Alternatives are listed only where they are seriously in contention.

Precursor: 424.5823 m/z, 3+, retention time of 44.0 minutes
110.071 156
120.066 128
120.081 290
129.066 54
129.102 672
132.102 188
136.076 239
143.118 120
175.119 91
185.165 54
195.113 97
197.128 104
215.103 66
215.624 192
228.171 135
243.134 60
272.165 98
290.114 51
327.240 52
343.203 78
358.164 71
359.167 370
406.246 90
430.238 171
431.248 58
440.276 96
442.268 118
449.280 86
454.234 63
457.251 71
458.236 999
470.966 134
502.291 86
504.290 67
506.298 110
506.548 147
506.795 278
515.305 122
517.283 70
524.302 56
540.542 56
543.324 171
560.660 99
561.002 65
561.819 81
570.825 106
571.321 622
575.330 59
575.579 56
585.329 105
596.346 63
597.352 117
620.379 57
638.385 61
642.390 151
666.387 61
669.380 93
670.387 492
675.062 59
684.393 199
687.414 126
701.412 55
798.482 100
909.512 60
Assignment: SRDVIVKVDQI
Probability correct: 0.99
Runners-up: none in contention
Elemental formula: C55H98N16O18; Calculated mass: 1270.7245 Da; Intensity explained: 51%; Protein: SUMO-activating enzyme subunit 1 (SAE1, Q9UBE0); Protein positions: 135-145; Measured neutral mass: 1270.725 Da; Order taken from the database: S1-D3
Peak identities:
132.102: y1
215.103: internal-DV
228.171: internal-VK
243.134: y2-NH3
327.240: internal-VKV
358.164: y3-NH3
359.167: b3
430.238: a4
440.276: b8-H2O^2+
442.268: internal-VKVD
449.280: b8^2+
458.236: b4
506.795: b9^2+
543.324: a5
561.819: b10-H2O^2+
570.825: b10^2+
571.321: b5
585.329: y5-NH3
642.390: a6
670.387: b6
684.393: y6-NH3
701.412: y6
798.482: b7

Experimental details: Organisms in this study: Escherichia coli and Homo sapiens. The study asks whether proteasome-derived peptides act as antimicrobial defense peptides and how proteasome composition changes during bacterial infection. A549 lung epithelial cells were infected with Salmonella enterica for 1 or 4 hours in triplicate and analysed by whole-cell shotgun proteomics, peptidomics of proteasome-derived peptides (MAPP) and proteasome pull-down proteomics. Recorded for this sample: strain: A549; material: cells. No protease step here; the peptides were measured undigested. Acquisition details: instrument Orbitrap Exploris 480, fragmentation HCD.